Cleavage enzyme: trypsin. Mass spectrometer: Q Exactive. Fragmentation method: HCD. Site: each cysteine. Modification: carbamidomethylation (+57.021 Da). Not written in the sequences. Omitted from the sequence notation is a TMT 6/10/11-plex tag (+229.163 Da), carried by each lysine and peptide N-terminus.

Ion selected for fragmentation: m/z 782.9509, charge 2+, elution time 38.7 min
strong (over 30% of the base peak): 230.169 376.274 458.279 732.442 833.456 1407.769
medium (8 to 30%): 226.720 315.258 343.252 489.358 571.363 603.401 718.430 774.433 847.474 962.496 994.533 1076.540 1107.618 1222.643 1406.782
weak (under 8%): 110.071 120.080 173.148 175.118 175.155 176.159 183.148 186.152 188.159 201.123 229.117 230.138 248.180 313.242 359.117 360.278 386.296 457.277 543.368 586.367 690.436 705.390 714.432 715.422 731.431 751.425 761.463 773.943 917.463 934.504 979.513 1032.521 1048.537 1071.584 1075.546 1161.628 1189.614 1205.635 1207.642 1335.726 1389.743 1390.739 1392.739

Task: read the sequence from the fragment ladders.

At charge 2+, a precursor m/z of 782.9509 gives a neutral mass of 1563.887 Da.

We read the y series from the C-terminus, starting from water plus a proton (19.018):
y1 376.274: +357.256 = K(+229.16)
y2 489.358: +113.084 = L/I
y3 603.401: +114.043 = N
y4 732.442: +129.041 = E
y5 847.474: +115.032 = D
y6 994.533: +147.059 = F
y7 1107.618: +113.085 = L/I
y8 1222.643: +115.025 = D
End of the y ladder to MH+: 342.25 = L/I with the terminal +229.16

b series, N-terminal residue first, counted from a proton (1.007):
b1 343.252: +342.245 = L/I with the terminal +229.16
b2 458.279: +115.027 = D
b3 571.363: +113.084 = L/I
b4 718.430: +147.067 = F
b5 833.456: +115.026 = D
b6 962.496: +129.040 = E
b7 1076.540: +114.044 = N
b8 1189.614: +113.074 = L/I
Between the last b ion and the whole peptide (MH+ - H2O): 357.27 = K(+229.16)

The peptide in the match is IDIFDENLK, at 1563.891 Da by calculation. Caveat: nothing in these steps tells L from I.

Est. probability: 99%
Explained peaks: [(120.080, "imm(F)"), (201.123, "DI-CO internal"), (229.117, "DI internal"), (230.169, "whole tag"), (315.258, "a1"), (343.252, "b1"), (359.117, "DEN internal"), (376.274, "y1"), (458.279, "b2"), (489.358, "y2"), (543.368, "a3"), (571.363, "b3"), (586.367, "y3-NH3"), (603.401, "y3"), (690.436, "a4"), (714.432, "y4-H2O"), (715.422, "y4-NH3"), (718.430, "b4"), (732.442, "y4"), (773.943, "precursor-H2O^2"), (774.433, "precursor-NH3^2"), (833.456, "b5"), (847.474, "y5"), (934.504, "a6"), (962.496, "b6"), (994.533, "y6"), (1048.537, "a7"), (1076.540, "b7"), (1107.618, "y7"), (1161.628, "a8"), (1189.614, "b8"), (1222.643, "y8")]